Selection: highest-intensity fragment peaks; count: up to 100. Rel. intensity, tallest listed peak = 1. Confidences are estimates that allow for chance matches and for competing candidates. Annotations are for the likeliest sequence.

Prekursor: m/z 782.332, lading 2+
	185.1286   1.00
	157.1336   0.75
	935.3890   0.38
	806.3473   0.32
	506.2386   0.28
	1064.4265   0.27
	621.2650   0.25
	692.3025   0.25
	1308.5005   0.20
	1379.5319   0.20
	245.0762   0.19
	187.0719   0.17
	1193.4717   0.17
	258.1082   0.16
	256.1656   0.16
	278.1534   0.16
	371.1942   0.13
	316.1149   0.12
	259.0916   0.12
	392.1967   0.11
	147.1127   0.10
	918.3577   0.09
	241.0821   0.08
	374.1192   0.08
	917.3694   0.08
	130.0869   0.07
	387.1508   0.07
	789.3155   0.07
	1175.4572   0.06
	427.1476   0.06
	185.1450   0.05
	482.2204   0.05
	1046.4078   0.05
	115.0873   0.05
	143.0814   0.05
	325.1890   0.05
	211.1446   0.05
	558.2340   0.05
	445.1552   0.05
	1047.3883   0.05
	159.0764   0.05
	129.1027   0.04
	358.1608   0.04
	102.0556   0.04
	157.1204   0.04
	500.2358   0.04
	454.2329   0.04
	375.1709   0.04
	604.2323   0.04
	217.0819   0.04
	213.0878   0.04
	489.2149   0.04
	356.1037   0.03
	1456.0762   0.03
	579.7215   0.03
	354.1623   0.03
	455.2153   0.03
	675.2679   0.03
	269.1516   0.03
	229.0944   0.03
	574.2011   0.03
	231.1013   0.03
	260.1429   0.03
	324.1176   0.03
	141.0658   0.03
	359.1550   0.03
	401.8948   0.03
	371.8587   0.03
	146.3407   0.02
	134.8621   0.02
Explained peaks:
102.0556,imm. E
115.0873,int. AA-CO
129.1027,y1-H2O
130.0869,y1-NH3
143.0814,int. AA
147.1127,y1
157.1336,a2
159.0764,int. AD-CO
185.1286,b2
187.0719,int. AD
217.0819,int. DE-CO
229.0944,int. NN
241.0821,int. EE-H2O
245.0762,int. DE
256.1656,b3
258.1082,int. AAD
259.0916,int. EE
260.1429,y2-H2O
278.1534,y2
316.1149,int. ADE
371.1942,b4
374.1192,int. DEE
375.1709,y3-NH3
387.1508,int. AADE
392.1967,y3
445.1552,int. ADEE
482.2204,b5-H2O
489.2149,y4-NH3
500.2358,b5
506.2386,y4
621.2650,y5
692.3025,y6
789.3155,y7-NH3
806.3473,y7
917.3694,y8-H2O
918.3577,y8-NH3
935.3890,y8
1064.4265,y9
1175.4572,y10-H2O
1193.4717,y10
1308.5005,y11
1379.5319,y12
Interpretation: LAADEEENADNNMK (prob. 99%)
Modifications: none; Molecular formula: C61H98N18O28S; Theoretical neutral mass: 1562.6519 Da; Intensity explained: 87%; Bond coverage: 12 of 13; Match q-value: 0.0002; Protein match: Transferrin receptor protein 1 (Tfrc, Q62351); Observed mass: 1562.649 Da; Order not shown by the fragments: L1-A2

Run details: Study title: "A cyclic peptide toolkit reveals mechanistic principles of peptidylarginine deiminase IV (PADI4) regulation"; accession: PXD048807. Sample organism: Mus musculus. The sample: strain: E14 mouse embryonic stem cells; material: cell lysate; genotype: stable expression of human PADI4; extract: cyclic peptide pull-down. Peptides were produced with trypsin as the protease. The mass spectrometer used was Q Exactive, with HCD as the fragmentation method.